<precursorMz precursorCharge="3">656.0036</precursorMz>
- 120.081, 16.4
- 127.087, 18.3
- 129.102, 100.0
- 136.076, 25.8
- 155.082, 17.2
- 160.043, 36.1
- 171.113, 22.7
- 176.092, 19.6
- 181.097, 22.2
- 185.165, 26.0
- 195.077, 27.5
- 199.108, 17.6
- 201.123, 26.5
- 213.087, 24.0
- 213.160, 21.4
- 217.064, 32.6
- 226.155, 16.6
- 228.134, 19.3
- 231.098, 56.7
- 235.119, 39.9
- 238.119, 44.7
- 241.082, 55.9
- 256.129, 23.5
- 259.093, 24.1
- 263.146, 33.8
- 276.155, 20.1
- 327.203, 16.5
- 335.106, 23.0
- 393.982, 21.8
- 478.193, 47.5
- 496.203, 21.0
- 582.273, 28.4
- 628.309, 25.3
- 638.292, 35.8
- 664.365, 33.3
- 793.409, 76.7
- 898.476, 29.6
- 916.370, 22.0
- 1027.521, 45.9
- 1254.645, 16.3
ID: EEEGPTVVLNPHPSLGYK, probability 0.60
Observed mass: 1964.989 Da
Explained peaks: y1-H2O = 129.10; a2 = 231.10; b2-H2O = 241.08; y6 = 664.37; y8 = 898.48; immonium Y = 136.08; b2 = 259.09

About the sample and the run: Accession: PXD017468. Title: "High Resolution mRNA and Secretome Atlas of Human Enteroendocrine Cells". The origin of the sample is Homo sapiens. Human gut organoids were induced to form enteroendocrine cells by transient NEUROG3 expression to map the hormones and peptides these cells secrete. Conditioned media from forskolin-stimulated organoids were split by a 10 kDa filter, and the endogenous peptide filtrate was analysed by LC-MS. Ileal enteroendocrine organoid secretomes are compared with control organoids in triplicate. Sample conditions: material: organoid conditioned medium; treatment: forskolin; dose: 10 µM; time: 24 h secretion after 5 days differentiation; extract: 10 kDa filtrate, endogenous peptides. The digestion used trypsin. Measured on Q Exactive HF (HCD).